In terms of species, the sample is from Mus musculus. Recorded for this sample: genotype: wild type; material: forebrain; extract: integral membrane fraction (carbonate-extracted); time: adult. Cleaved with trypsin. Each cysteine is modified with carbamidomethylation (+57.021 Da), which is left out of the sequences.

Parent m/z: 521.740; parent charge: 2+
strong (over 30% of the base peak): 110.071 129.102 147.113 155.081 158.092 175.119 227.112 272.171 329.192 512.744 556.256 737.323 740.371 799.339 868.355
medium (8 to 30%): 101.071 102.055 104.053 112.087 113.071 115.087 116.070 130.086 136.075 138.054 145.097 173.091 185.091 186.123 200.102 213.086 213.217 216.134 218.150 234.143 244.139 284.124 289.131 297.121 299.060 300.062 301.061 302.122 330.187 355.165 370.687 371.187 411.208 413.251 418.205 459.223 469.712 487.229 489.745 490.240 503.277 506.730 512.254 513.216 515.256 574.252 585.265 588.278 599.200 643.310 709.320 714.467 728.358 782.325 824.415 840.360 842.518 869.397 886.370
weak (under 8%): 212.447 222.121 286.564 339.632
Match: SRNESYMR
P(correct): 0.98
PTMs: none; Monoisotopic mass: 1041.4662 Da; Explained intensity: 39%; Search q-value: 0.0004; Protein: Disks large-associated protein 1 (Dlgap1, Q9D415); Location: 442-449; Protein's organism: Mus musculus; Order not fixed by the main ion series: S1-R2, N3-E4
What each peak is: 102.055: imm E, 104.053: imm M, 112.087: imm R-NH3, 136.075: imm Y, 158.092: y_1-NH3, 175.119: y_1, 227.112: b_2-NH3, 244.139: b_2, 289.131: y_2-NH3, 330.187: a_3, 469.712: y_7-NH3 2+, 487.229: b_4, 512.744: parent-H2O 2+, 556.256: y_4, 574.252: b_5, 737.323: b_6, 782.325: y_6-NH3, 799.339: y_6, 840.360: a_7, 868.355: b_7